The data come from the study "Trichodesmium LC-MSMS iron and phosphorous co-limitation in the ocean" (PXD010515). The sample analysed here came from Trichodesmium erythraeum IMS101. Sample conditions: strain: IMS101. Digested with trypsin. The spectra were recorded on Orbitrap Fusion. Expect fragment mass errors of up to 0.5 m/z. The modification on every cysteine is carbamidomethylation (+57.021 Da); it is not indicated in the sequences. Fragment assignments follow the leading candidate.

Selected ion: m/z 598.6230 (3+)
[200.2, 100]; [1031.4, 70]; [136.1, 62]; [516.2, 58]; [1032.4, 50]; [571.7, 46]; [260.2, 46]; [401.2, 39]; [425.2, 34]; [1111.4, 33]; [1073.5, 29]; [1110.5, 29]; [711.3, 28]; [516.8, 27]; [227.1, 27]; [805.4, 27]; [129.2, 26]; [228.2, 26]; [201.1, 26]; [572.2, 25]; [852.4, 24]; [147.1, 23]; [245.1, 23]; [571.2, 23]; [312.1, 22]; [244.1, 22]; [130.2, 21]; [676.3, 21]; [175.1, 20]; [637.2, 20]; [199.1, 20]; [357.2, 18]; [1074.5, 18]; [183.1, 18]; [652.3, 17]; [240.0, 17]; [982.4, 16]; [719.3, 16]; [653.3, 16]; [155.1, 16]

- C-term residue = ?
  That is lysine (K).

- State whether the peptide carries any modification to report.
  No.

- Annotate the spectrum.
  129.2 y1-H2O | 136.1 Imm-Y | 147.1 y1 | 200.2 a2 | 260.2 y2 | 357.2 b3 | 571.7 b10++ | 652.3 y5 | 719.3 y12++ | 852.4 y7 | 1110.5 y9

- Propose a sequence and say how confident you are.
  NLEQAKEEAENYDLK
Certainty: firm, 99%

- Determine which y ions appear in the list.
  y1, y2, y5, y7, y9 and y12.